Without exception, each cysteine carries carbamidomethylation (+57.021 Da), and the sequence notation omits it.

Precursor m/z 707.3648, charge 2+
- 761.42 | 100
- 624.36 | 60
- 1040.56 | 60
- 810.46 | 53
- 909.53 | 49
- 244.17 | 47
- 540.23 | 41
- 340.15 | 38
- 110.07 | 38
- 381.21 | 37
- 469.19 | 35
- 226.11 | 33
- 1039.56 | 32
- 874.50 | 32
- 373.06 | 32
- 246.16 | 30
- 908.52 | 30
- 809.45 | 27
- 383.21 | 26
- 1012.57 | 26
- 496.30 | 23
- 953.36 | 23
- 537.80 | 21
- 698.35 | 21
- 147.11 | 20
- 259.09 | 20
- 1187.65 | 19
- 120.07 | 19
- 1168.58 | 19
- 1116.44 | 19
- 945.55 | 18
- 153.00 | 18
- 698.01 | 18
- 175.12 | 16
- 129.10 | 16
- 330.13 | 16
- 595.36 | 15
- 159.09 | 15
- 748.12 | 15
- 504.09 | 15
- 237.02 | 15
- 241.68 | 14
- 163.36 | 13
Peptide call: [-17.0265]-QVEEALHQLHAR
Est. probability: 0.99
PTMs: cyclisation to pyroglutamate on the N-terminus | Calculated monoisotopic mass: 1412.7161 Da | Precursor error: -0.7 ppm | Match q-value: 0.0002 | Source protein: 26S proteasome non-ATPase regulatory subunit 9 (PSMD9, O00233) | Position in protein: 92-103 | Organism: Homo sapiens | Neutral mass: 1412.715 Da | Residues whose order the peaks leave open: Q1-E3
Interpreted peaks: y6 at 761.42, y5 at 624.36, b5 at 540.23, b3 at 340.15, imm. H at 110.07, y6++ at 381.21, b4 at 469.19, y7 at 874.50, y2 at 246.16, y3 at 383.21, y4 at 496.30, y9++ at 537.80, parent-H2O++ at 698.35, internal EE at 259.09, b10 at 1168.58, y8 at 945.55, y1 at 175.12

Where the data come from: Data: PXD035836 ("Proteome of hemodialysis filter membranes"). Sample from Homo sapiens. Recorded for this sample: material: hemodialysis membrane eluate; clinical group: end stage renal disease; treatment: hemodialysis; extract: chaotropic buffer elution; time: day 5; method: Orbitrap Exploris 480 with FAIMS. The proteins had been digested by trypsin. Frag. method: HCD.